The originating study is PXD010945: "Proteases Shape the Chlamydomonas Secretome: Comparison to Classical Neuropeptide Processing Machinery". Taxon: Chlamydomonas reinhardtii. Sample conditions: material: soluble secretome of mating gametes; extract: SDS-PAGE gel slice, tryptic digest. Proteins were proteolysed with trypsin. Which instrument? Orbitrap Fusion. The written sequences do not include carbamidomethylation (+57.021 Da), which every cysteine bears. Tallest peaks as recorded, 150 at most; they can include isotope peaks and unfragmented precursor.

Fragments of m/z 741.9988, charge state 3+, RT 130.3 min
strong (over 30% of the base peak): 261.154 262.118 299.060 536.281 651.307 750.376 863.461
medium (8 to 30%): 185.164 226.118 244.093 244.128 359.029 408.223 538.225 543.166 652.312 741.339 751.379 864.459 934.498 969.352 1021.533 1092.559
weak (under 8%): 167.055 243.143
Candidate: GGFFESDNDYASALVDGAFNK (confident)
Elemental formula: C99H138N24O35 | Monoisotopic mass: 2222.9756 Da | Precursor mass error: -0.5 ppm | Backbone bonds with an ion: 12 of 20 | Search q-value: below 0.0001 | Protein match: Chalcone-flavonone isomerase family protein (CHLRE_12g517100v5, A0A2K3D3T8) | Protein positions: 107-127 | Organism: Chlamydomonas reinhardtii | Residues the ladder does not order: G1-F3, F4-E5, S6-D9, G17-A18, N20-K21
Marked peaks: 243.143 -> y2-H2O+ | 244.093 -> int(DGA) | 244.128 -> y2-NH3+ | 261.154 -> y2+ | 262.118 -> b3+ | 408.223 -> y3+ | 536.281 -> y5+ | 538.225 -> b5+ | 651.307 -> y6+ | 652.312 -> y6+ M+1 | 750.376 -> y7+ | 751.379 -> y7+ M+1 | 863.461 -> y8+ | 864.459 -> y8+ M+1 | 934.498 -> y9+ | 969.352 -> b9+ | 1021.533 -> y10+ | 1092.559 -> y11+